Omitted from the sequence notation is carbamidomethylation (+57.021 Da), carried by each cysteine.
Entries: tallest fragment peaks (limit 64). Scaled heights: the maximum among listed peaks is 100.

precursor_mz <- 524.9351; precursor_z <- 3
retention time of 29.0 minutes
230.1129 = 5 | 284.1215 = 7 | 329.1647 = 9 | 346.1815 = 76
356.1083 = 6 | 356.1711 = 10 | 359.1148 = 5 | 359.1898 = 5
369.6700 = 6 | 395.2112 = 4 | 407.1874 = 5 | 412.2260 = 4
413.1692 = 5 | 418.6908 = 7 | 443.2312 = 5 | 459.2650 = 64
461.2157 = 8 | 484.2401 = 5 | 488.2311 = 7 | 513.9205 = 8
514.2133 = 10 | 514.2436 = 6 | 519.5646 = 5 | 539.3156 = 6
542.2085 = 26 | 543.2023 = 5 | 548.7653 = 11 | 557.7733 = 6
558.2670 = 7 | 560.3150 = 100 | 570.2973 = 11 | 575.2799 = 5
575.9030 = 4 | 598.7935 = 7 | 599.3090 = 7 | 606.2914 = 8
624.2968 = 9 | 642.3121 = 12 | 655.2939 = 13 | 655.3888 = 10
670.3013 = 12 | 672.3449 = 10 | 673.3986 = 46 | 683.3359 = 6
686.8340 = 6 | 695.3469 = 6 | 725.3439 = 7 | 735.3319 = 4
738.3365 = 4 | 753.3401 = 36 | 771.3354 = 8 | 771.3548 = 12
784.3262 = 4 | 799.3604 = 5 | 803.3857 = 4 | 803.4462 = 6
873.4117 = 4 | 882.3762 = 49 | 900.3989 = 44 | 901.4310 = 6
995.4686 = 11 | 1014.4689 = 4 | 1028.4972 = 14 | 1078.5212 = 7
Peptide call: ETKPADEELTLGNR
Assignment confidence: 0.99
Calculated mass: 1571.7791 Da
Precursor error: +2.8 ppm
Share of listed intensity explained: 67%
Backbone bonds with an ion: 7 of 13
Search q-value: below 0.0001
Protein match: Late embryogenesis abundant protein (SAMN05444388_101126, A0A1M6RQP1)
Position in protein: 25-38
Peak annotations:
284.1215 int PAD
346.1815 y3
359.1898 b3
413.1692 int PADE
459.2650 y4
542.2085 int PADEE
548.7653 b10-H2O++
557.7733 b10++
560.3150 y5
598.7935 y11-H2O++
624.2968 b6-H2O
642.3121 b6
655.2939 int PADEEL
655.3888 y6-H2O
673.3986 y6
753.3401 b7-H2O
771.3548 b7
882.3762 b8-H2O
900.3989 b8
995.4686 b9-H2O
1028.4972 y9-H2O

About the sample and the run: Species sampled: Flavobacterium johnsoniae. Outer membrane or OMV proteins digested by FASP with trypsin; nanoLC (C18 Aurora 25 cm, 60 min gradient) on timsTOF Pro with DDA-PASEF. The proteins had been digested by trypsin. Acquisition instrument: timsTOF Pro.